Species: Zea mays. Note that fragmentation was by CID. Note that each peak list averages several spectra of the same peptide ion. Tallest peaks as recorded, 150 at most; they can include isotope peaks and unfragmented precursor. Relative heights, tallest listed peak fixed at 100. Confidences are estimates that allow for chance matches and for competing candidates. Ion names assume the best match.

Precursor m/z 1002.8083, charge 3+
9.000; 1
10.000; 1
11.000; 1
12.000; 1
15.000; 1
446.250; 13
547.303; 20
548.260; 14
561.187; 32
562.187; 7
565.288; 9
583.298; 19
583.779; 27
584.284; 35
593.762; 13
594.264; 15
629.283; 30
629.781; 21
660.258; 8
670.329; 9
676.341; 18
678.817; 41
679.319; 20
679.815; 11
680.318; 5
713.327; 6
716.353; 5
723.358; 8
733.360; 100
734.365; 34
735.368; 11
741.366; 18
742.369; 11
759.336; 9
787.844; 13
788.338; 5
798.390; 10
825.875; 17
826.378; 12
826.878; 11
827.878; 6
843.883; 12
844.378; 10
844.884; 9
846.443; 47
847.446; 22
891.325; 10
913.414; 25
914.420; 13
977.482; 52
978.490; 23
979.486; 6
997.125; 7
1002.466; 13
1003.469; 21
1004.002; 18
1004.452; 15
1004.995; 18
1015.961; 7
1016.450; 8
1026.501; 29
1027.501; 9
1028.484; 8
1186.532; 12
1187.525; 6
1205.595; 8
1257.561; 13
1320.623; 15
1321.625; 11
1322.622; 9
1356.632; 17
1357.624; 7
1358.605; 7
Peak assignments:
446.250,y4
547.303,y5
676.341,y6
733.360,y7
846.443,y8
977.482,y9
1205.595,y11
1320.623,y12
825.875,y15++
583.298,b6
670.329,b7
741.366,b8
798.390,b9
913.414,b10
1026.501,b11
1186.532,b12
1257.561,b13
1356.632,b14
565.288,b6-H2O
723.358,b8-H2O
997.125,parent-NH3+++
734.365,y7 iso1
735.368,y7 iso2
742.369,b8 iso1
826.378,y15++ iso1
826.878,y15++ iso2
847.446,y8 iso1
914.420,b10 iso1
978.490,y9 iso1
979.486,y9 iso2
1027.501,b11 iso1
1187.525,b12 iso1
1321.625,y12 iso1
1322.622,y12 iso2
1357.624,b14 iso1
1358.605,b14 iso2
Proposed peptide: APVESVSAGDIC(+57.02)AVC(+57.02)GIDDIMIGETIADK (confidence 99%)
Modified residues: carbamidomethylation on C12 and carbamidomethylation on C15
Intensity explained: 58%